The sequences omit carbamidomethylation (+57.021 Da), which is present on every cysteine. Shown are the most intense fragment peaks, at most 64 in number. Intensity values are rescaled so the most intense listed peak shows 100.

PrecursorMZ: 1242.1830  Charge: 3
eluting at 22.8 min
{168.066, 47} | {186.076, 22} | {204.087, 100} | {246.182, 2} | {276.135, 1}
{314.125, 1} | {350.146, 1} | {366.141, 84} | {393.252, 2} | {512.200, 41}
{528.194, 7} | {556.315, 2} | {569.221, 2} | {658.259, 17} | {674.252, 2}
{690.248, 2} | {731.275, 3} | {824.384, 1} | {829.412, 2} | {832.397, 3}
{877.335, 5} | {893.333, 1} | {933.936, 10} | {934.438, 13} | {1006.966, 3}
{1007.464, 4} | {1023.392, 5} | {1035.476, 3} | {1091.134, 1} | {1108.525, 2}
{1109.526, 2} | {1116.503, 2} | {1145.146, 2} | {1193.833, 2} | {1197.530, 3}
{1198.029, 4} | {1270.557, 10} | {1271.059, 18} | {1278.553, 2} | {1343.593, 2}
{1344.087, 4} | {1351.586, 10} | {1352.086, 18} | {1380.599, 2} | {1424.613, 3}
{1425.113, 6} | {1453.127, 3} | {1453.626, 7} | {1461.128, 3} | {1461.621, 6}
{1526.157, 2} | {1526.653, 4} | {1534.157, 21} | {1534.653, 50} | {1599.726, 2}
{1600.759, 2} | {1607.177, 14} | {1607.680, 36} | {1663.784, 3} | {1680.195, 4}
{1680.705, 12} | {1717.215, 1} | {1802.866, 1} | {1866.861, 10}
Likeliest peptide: LAFQNM(ox)NGSEYFVK, glycosylated (about 2061 Da of glycan, composition uncertain) - good
Assignments:
{168.066, 47} = HexNAc-2H2O | {186.076, 22} = HexNAc-H2O | {204.087, 100} = HexNAc | {246.182, 2} = y2 | {276.135, 1} = int FQ
{314.125, 1} = none | {350.146, 1} = none | {366.141, 84} = HexHexNAc | {393.252, 2} = y3 | {512.200, 41} = HexHexNAcFuc
{528.194, 7} = Hex2HexNAc | {556.315, 2} = y4 | {569.221, 2} = none | {658.259, 17} = none | {674.252, 2} = none
{690.248, 2} = none | {731.275, 3} = none | {824.384, 1} = none | {829.412, 2} = y7 | {832.397, 3} = Y0^2
{877.335, 5} = none | {893.333, 1} = none | {933.936, 10} = Y1^2 | {934.438, 13} = Y1^2 iso1 | {1006.966, 3} = Y1+Fuc^2
{1007.464, 4} = Y1+Fuc^2 iso1 | {1023.392, 5} = none | {1035.476, 3} = Y2^2 | {1091.134, 1} = none | {1108.525, 2} = none
{1109.526, 2} = none | {1116.503, 2} = Y3^2 | {1145.146, 2} = none | {1193.833, 2} = none | {1197.530, 3} = Y4^2
{1198.029, 4} = Y4^2 iso1 | {1270.557, 10} = none | {1271.059, 18} = none | {1278.553, 2} = Y5^2 | {1343.593, 2} = none
{1344.087, 4} = none | {1351.586, 10} = none | {1352.086, 18} = none | {1380.599, 2} = none | {1424.613, 3} = none
{1425.113, 6} = none | {1453.127, 3} = none | {1453.626, 7} = none | {1461.128, 3} = none | {1461.621, 6} = y12-18
{1526.157, 2} = none | {1526.653, 4} = none | {1534.157, 21} = none | {1534.653, 50} = none | {1599.726, 2} = none
{1600.759, 2} = none | {1607.177, 14} = none | {1607.680, 36} = none | {1663.784, 3} = Y0 | {1680.195, 4} = none
{1680.705, 12} = none | {1717.215, 1} = none | {1802.866, 1} = none | {1866.861, 10} = Y1

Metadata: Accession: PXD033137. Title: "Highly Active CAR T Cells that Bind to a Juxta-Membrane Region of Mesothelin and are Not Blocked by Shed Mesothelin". The sample was sourced from Homo sapiens. The enzyme used for digestion was trypsin. The instrument used was Orbitrap Fusion.